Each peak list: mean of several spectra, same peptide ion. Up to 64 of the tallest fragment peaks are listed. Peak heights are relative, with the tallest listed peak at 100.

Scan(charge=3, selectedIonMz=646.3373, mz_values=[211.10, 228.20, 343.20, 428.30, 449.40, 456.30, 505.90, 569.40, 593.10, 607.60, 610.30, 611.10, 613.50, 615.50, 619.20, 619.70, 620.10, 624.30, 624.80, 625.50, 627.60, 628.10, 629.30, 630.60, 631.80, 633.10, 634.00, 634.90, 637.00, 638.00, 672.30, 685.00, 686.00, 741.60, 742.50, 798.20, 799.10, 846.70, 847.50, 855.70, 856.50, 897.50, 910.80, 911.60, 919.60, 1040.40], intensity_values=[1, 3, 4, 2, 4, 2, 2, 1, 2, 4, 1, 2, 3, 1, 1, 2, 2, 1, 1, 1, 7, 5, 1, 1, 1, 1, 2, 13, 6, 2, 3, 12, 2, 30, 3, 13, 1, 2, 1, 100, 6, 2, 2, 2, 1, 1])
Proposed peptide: VQDIIDNEIPKPSESPR
Confidence: 0.99
Mods: none
Theoretical neutral mass: 1935.9902 Da
Explained intensity: 70%
Cleavages seen: 9 of 16
Protein: Vesicle-associated membrane protein-associated protein scs2 (scs2, O60119)
Organism: Schizosaccharomyces pombe
Peak labels:
y6 672.30
y8 897.50
y8++ 449.40
y9++ 505.90
y11++ 627.60
y12++ 685.00
y13++ 741.60
y14++ 798.20
y15++ 855.70
y16+++ 613.50
b2 228.20
b3 343.20
b4 456.30

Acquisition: Sample origin: Schizosaccharomyces pombe. The experiment used CID for fragmentation. The fragment scans are low resolution (about ±0.5 m/z).